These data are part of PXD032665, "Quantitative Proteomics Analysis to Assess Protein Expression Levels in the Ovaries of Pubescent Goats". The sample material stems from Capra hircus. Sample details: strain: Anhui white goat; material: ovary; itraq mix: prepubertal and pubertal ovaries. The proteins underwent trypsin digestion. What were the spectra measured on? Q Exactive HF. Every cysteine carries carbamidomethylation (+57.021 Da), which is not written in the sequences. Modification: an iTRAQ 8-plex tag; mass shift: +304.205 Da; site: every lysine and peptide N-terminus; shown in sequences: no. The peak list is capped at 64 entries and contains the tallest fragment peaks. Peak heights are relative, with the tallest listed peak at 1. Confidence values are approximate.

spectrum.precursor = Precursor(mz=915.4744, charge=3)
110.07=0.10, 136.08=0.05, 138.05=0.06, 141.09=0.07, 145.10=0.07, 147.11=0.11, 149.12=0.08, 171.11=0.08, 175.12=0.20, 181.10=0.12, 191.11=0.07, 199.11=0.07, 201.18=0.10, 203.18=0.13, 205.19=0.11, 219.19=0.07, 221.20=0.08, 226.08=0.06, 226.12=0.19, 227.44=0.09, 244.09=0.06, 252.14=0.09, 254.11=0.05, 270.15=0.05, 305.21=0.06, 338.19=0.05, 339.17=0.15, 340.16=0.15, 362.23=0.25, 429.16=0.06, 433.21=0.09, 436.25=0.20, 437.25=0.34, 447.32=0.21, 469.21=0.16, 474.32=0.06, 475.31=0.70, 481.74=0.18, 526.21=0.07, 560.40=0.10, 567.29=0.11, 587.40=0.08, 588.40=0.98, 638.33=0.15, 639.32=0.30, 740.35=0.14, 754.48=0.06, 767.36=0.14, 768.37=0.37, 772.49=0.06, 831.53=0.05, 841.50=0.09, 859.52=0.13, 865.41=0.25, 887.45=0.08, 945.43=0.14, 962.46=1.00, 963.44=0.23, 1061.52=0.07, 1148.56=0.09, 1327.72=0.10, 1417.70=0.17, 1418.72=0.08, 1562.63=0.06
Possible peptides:
1. GLIPSSPQNEPTASVPPESDVYR (high)
Mods: only the fixed ones
Elemental formula: C113[13C]7H190N31[15N]O41
Theoretical neutral mass: 2743.3971 Da
Precursor mass error: +1.5 ppm
From protein: PDZ and LIM domain protein 3 (PDLIM3, A0A452G1F7)
Residues the ladder does not order: P4-S5, P7-E10, P11-A13, P17-D20
Explained peaks: imm. Y (136.08), int(PT-CO) (171.11), y1 (175.12), int(PT-H2O) (181.10), int(PT) (199.11), int(NE-H2O) (226.08), int(PQ) (226.12), int(NE) (244.09), int(PTA-H2O) (252.14), int(PTA) (270.15), y2 (338.19), int(PQN) (340.16), b1 (362.23), int(PESD) (429.16), y7 2+ (433.21), y3 (437.25), a2 (447.32), int(PQNE) (469.21), b2 (475.31), y8 2+ (481.74), int(PPESD) (526.21), a3 (560.40), b3 (588.40), b5-H2O (754.48), b5 (772.49), b6-H2O (841.50), b6 (859.52), y7 (865.41), y8-NH3 (945.43), y8 (962.46), y9 (1061.52), y10 (1148.56), b10 (1327.72), y13 (1417.70)